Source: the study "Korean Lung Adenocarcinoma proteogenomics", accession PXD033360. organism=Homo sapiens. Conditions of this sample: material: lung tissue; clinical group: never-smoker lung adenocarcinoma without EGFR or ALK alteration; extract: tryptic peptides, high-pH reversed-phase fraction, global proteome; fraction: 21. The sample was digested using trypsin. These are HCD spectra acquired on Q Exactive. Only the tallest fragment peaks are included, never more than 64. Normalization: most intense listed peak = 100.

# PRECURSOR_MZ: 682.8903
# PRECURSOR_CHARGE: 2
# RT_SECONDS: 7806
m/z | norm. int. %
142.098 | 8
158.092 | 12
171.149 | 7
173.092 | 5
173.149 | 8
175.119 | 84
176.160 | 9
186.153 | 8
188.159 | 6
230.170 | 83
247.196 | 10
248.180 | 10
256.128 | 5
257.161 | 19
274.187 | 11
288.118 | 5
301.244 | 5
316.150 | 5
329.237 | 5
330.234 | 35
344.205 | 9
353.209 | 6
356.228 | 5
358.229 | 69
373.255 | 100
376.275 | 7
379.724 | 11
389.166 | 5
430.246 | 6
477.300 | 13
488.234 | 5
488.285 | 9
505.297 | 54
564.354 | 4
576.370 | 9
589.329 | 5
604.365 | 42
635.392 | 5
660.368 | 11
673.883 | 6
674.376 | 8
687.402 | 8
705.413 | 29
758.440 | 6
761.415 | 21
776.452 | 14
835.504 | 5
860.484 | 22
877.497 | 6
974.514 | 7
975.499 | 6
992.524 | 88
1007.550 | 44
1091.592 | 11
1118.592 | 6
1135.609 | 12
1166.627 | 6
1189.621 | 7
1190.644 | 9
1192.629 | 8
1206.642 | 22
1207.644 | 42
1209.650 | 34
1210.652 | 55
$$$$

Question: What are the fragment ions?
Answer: [(158.09, "y1-NH3"), (173.09, "int(TA)"), (175.12, "y1"), (230.17, "intact tag"), (257.16, "y2-NH3"), (274.19, "y2"), (288.12, "int(ATD)"), (316.15, "int(TDV)"), (330.23, "a1"), (356.23, "y3-NH3"), (358.23, "b1"), (373.26, "y3"), (389.17, "int(TATD)"), (477.30, "a2"), (488.29, "y4"), (505.30, "b2"), (576.37, "a3"), (589.33, "y5"), (604.37, "b3"), (660.37, "y6"), (673.88, "precursor-H2O²⁺"), (674.38, "precursor-NH3²⁺"), (687.40, "b4-H2O"), (705.41, "b4"), (758.44, "b5-H2O"), (761.42, "y7"), (776.45, "b5"), (860.48, "y8"), (877.50, "b6"), (974.51, "b7-H2O"), (975.50, "b7-NH3"), (992.52, "b7"), (1007.55, "y9"), (1091.59, "b8")]

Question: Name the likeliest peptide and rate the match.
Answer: [+229.1629]-QFVTATDVVR, very high, 99%

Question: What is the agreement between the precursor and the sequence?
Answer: Calc. m/z 682.8904, error -0.2 ppm.